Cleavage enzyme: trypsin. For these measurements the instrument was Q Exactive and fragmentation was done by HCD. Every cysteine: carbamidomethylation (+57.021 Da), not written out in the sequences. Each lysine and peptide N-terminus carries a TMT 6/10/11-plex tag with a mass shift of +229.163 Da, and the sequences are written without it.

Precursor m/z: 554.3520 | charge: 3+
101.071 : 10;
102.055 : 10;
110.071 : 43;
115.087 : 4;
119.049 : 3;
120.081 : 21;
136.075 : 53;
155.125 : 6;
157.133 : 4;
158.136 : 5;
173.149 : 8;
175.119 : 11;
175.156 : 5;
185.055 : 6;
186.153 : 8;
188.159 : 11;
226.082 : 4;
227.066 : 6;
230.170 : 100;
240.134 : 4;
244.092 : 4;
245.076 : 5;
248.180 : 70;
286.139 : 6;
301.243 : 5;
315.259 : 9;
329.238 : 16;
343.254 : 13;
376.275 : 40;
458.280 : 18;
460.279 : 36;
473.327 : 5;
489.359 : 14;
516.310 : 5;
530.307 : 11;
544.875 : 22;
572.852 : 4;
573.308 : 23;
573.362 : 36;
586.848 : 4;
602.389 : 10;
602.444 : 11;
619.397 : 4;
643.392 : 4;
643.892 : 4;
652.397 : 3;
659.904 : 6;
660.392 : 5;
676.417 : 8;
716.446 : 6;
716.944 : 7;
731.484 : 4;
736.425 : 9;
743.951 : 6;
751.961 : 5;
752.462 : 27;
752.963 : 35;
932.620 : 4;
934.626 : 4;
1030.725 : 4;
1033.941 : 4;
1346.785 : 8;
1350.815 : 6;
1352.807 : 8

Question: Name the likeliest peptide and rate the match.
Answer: LDDKELLK
Match confidence: near certain

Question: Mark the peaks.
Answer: y1 376.28; y2 489.36; y3 602.44; y4 731.48; y5++ 544.88; y6++ 602.39; y7++ 659.90; b1 343.25; b2 458.28; b3 573.31; b5++ 530.31; b6++ 586.85; b7++ 643.39; a1 315.26; imm. E 102.06; cleaved tag 230.17; b7++ M+1 643.89

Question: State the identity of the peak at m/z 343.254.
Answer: m/z 343.254 corresponds to b1, i.e. the first residue (L), charge 1+.

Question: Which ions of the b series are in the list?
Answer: b1, b2, b3, b5, b6 and b7.

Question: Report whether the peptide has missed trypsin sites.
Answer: Yes; the enzyme missed 1, after K4.